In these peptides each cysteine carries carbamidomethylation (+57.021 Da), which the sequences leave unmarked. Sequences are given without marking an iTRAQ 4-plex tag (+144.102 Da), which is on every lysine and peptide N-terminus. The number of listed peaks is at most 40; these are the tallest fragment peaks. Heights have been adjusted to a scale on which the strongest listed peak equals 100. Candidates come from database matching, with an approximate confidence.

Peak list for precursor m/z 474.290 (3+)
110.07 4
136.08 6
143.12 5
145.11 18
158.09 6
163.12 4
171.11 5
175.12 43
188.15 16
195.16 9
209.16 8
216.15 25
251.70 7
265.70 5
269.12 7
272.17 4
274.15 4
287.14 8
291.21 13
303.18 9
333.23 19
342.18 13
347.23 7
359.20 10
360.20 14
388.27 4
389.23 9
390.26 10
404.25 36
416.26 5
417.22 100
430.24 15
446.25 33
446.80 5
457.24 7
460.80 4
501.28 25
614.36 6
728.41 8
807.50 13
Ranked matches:
  KLYNIAAPSR	0.99
PTMs: only the fixed ones | Molecular formula: C59[13C]6H109N17[15N]2O16 | Theoretical neutral mass: 1419.8442 Da | Explained intensity: 41% | Bond coverage: 8 of 9 | Protein: Lysophosphatidylserine lipase ABHD12 (Abhd12, Q99LR1) | Position in protein: 343-352 | Taxon: Mus musculus | Precursor neutral mass: 1419.848 Da | Residues whose order the peaks leave open: P8-S9
Matched peaks:
- 136.08: immonium Y
- 145.11: whole tag
- 158.09: y(1)-NH3+
- 175.12: y(1)+
- 209.16: b(1)++
- 265.70: b(2)++
- 342.18: y(3)-NH3+
- 347.23: b(3)++
- 359.20: y(3)+
- 404.25: b(4)++
- 430.24: y(4)+
- 460.80: b(5)++
- 501.28: y(5)+
- 614.36: y(6)+
- 728.41: y(7)+
- 807.50: b(4)+

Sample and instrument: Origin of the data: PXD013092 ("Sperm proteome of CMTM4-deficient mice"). Organism(s): Mus musculus. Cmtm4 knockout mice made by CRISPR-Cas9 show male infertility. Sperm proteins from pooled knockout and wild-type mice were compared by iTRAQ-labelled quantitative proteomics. Conditions of this sample: material: sperm; itraq mix: Cmtm4 knockout and wild type. Proteins were cut into peptides with trypsin. These spectra were measured on Q Exactive.